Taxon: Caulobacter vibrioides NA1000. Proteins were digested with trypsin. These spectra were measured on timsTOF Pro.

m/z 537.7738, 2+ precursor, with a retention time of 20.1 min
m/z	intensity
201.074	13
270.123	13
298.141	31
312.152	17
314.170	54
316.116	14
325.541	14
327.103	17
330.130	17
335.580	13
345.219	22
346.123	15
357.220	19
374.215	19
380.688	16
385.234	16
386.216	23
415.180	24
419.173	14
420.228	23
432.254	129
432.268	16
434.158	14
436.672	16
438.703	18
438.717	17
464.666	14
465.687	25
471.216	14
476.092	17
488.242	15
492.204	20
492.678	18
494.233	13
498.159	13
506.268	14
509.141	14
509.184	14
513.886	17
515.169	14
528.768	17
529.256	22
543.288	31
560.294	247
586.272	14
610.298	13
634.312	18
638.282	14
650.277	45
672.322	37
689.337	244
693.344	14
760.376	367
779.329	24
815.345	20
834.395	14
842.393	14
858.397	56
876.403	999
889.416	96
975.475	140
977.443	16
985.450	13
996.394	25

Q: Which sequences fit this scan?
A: VVDAEESGLR (near certain)

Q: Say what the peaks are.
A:
314.170  b3+
330.130  internal-AEE
345.219  y3+
346.123  internal-EES
415.180  internal-VDAE
432.254  y4+
438.703  y8++
488.242  y9++
528.768  precursor-H2O++
529.256  precursor-NH3++
543.288  y5-H2O+
672.322  y6-H2O+
858.397  y8-H2O+
876.403  y8+
975.475  y9+